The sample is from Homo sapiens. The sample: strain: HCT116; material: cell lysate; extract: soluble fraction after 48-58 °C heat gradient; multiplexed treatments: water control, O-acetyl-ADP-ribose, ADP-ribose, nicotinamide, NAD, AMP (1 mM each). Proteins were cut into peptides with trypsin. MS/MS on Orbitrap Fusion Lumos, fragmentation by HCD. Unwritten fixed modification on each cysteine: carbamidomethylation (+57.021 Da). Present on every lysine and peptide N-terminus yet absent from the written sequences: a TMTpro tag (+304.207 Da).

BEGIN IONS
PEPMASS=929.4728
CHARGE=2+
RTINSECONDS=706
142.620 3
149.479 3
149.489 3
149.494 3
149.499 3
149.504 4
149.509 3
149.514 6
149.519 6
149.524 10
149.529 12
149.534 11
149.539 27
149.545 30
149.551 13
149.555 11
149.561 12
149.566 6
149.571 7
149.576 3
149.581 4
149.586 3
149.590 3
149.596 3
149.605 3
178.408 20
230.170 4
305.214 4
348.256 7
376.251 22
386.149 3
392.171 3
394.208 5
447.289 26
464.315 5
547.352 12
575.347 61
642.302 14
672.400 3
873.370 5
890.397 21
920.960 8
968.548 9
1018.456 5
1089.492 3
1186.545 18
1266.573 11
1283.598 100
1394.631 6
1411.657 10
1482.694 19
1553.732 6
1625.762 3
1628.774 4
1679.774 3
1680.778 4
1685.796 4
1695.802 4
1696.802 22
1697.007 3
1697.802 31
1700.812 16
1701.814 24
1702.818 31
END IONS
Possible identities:
1. AAQPPAQPCQLCGR [99%]
Elemental formula: C71[13C]7H129N23[15N]2O23S2; Error: +0.0 ppm; Share of listed intensity explained: 50%; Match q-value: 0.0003; From protein: Zinc finger protein 428 (ZNF428, Q96B54); Species: Homo sapiens; Precursor neutral mass: 1856.931 Da; Order not fixed by the main ion series: P8-L11, C12-R14
Peaks accounted for:
ion	m/z
tag ion	305.21
a_1	348.26
b_1	376.25
internal QPC	386.15
y_3	392.17
internal AQPP	394.21
b_2	447.29
a_3	547.35
b_3	575.35
y_11++	642.30
b_4	672.40
y_7-NH3	873.37
y_7	890.40
prec-NH3++	920.96
b_7	968.55
y_8	1018.46
y_9	1089.49
y_10	1186.55
y_11-NH3	1266.57
y_11	1283.60
y_12-NH3	1394.63
y_12	1411.66
y_13	1482.69